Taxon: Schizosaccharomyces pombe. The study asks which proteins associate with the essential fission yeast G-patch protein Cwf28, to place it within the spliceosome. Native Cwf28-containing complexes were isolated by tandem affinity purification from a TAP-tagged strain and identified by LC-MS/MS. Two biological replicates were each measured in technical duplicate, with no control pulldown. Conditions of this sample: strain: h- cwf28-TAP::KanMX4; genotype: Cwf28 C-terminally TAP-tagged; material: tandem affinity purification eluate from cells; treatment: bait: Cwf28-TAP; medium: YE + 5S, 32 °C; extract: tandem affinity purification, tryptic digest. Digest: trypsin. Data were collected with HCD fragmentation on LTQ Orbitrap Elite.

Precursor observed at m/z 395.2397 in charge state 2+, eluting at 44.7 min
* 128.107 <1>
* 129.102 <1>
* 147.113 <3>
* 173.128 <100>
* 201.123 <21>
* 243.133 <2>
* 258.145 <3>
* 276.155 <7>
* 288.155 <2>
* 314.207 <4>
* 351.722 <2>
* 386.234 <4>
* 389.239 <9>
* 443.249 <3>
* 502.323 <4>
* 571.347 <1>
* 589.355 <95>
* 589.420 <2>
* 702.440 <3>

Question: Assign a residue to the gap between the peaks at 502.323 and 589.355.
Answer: A gap of 87.032 fits serine (S), residue mass 87.032.

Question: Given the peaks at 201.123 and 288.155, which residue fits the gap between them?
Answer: A residue mass of 87.032, that of serine (S), matches the observed gap of 87.032.

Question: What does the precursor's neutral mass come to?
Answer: It is 788.465 Da, since (m/z − 1.00728) × 2 gives that value.

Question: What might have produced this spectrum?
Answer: {"SISILEK": "firm"}

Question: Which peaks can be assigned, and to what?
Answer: 129.102 y1-H2O, 147.113 y1, 173.128 a2, 201.123 b2, 243.133 internal-LE, 258.145 y2-H2O, 276.155 y2, 288.155 b3, 314.207 internal-ISI, 351.722 y6++, 386.234 p-H2O++, 389.239 y3, 443.249 internal-SILE, 502.323 y4, 571.347 y5-H2O, 589.355 y5, 702.440 y6

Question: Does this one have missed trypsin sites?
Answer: None.

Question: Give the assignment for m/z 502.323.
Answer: The m/z 502.323 peak is y4, meaning the last 4 residues (ILEK), charge 1+.

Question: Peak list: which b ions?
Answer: b2 and b3.

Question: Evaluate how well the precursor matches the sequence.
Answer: Calculated m/z: 395.2395; error: +0.6 ppm.